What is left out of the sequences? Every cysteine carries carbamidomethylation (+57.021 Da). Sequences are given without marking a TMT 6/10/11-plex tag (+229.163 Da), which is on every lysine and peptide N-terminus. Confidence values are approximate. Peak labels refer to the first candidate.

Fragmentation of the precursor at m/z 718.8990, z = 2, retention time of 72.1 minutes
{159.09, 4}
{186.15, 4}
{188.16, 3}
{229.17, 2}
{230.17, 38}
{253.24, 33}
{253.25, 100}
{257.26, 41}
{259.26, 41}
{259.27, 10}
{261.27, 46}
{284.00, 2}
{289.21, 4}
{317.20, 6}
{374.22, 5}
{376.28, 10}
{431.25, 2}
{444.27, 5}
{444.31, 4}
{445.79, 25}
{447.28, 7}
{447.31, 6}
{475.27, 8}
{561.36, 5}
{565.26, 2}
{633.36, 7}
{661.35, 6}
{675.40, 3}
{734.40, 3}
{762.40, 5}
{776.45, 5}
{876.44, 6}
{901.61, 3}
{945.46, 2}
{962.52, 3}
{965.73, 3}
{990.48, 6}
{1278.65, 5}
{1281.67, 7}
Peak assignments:
| m/z | ion |
|---|---|
| 376.28 | y1 |
| 447.31 | y2 |
| 561.36 | y3 |
| 675.40 | y4 |
| 776.45 | y5 |
| 962.52 | y6 |
| 317.20 | b1 |
| 374.22 | b2 |
| 475.27 | b3 |
| 661.35 | b4 |
| 762.40 | b5 |
| 876.44 | b6 |
| 990.48 | b7 |
| 289.21 | a1 |
| 447.28 | a3 |
| 633.36 | a4 |
| 734.40 | a5 |
| 159.09 | imm W |
| 230.17 | whole tag |
Candidates, best first:
  SGTWTNNAK, confident, 99%
Theoretical neutral mass: 1435.7825 Da
Precursor mass error: +0.6 ppm
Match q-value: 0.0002
Protein match: Methionine--tRNA ligase, cytoplasmic (MGAL_10B092259B, A0A8B6CXN7)
Protein positions: 144-152
Measured neutral mass: 1435.783 Da

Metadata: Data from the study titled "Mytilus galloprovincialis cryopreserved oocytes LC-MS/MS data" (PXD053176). Origin (species): Mytilus galloprovincialis. The digestion used trypsin. Instrument: LTQ Orbitrap Elite.